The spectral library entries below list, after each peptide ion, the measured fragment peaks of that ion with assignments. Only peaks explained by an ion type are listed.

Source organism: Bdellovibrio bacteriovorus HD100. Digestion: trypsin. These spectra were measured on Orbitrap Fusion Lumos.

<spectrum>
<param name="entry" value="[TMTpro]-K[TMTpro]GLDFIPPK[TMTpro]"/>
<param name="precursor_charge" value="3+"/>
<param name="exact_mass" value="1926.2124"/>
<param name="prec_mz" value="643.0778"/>
<peak_mz>645.424 511.827 585.362 548.371 451.319 323.215 1022.647 274.690 1169.716 305.213 1283.797 1282.800 369.261 737.519 1141.725 758.506 1254.807 397.774</peak_mz>
<int>10000 8110 4980 4626 4353 2209 1172 1160 1135 904 787 573 458 434 371 317 306 227</int>
<ion>"y(3)" "b(4)²⁺" "b(5)²⁺" "y(2)" "y(1)" "y(3)²⁺" "b(4)" "y(2)²⁺" "b(5)" "cleaved tag" "b(6)+i" "b(6)" "b(1)²⁺" "b(1)" "a(5)" "y(4)" "a(6)" "b(2)²⁺"</ion>
</spectrum>
P(correct): 99%

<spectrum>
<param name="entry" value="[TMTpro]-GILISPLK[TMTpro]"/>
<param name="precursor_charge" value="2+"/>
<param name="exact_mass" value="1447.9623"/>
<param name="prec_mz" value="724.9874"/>
<peak_mz>661.456 748.489 588.404 451.319 475.319 701.488 788.520 362.237 305.214 447.324 861.576 560.406 564.408</peak_mz>
<int>10000 8624 8398 7873 7739 6141 4232 3444 3280 2943 1596 868 716</int>
<ion>"y(3)" "y(4)" "b(3)" "y(1)" "b(2)" "b(4)" "b(5)" "b(1)" "cleaved tag" "a(2)" "y(5)" "a(3)" "y(2)"</ion>
</spectrum>
P(correct): 99%